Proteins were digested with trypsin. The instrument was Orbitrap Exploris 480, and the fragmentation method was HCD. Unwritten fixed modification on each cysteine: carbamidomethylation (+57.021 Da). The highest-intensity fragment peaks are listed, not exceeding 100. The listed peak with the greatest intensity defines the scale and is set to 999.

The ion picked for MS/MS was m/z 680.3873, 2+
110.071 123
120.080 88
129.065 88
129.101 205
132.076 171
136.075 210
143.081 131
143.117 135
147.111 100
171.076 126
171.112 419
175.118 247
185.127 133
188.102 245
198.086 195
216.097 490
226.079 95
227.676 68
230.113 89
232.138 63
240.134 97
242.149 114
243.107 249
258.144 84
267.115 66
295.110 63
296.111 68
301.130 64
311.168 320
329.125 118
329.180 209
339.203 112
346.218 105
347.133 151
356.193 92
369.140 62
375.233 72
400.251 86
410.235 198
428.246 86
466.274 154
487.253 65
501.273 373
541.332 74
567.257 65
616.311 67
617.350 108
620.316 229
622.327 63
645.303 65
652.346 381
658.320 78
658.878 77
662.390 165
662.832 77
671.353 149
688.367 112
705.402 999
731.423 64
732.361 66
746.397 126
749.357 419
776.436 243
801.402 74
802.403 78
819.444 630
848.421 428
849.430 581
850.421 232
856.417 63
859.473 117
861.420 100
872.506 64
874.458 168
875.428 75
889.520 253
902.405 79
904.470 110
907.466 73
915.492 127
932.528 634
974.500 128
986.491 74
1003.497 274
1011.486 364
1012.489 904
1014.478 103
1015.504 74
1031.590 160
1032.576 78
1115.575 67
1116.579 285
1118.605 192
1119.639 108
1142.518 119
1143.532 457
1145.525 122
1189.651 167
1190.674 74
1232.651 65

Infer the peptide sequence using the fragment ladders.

Precursor at m/z 680.3873 and 2+, hence neutral mass 1358.760 Da.

y ions: C-terminus first, starting mass water plus a proton (19.018):
y1 175.118: +156.100 = R
y2 346.218: +171.100 = K(+43.01)
y? 705.402: +359.184 = residues not identified by this step
y? 819.444: +114.042 = N
y? 932.528: +113.084 = L/I
y? 1031.590: +99.062 = V
y? 1189.651: +158.061 = maybe A + S, or G + T; order not shown
From the last y ion to the whole peptide (MH+): 170.12 = maybe A + V, or G + L/I; order not shown

b ions: N-terminus first, starting mass one proton (1.007):
b2 171.112: +170.105 = maybe A + V, or G + L/I; order not shown
b3 242.149: +71.037 = A
b4 329.180: +87.031 = S
b5 428.246: +99.066 = V
b6 541.332: +113.086 = L/I
b? 915.492: +374.160 = residues not identified by this step
Spacing between the final b ion and MH+ minus water: 426.26 = residues not identified by this step

The complement of y 705.402 lies 260.12 from b 915.492: maybe L/I + M(+15.99), or P + Y; order not shown
The complement of y 346.218 lies 99.06 from b 915.492: V

These singly charged ions give only part of the sequence: [170.105]ASVLN[260.12]VK(carb)R. Any L could be I.

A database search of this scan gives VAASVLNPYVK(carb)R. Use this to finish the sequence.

- VA: calculated 170.106, observed 170.105
- PY: calculated 260.116, observed 260.12
Peptide mass: 1358.767 Da (calculated).

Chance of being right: 90%
Fragment ions: y1 175.12; y2 346.22; y5 705.40; y6 819.44; y7 932.53; y8 1031.59; y10 1189.65; b2 171.11; b3 242.15; b4 329.18; b5 428.25; b6 541.33; b9 915.49; y5-NH3 688.37; b4-H2O 311.17; a2 143.12; a5 400.25; internal AAS 230.11; internal ASV-H2O 240.13; internal ASV 258.14; Imm-Y 136.08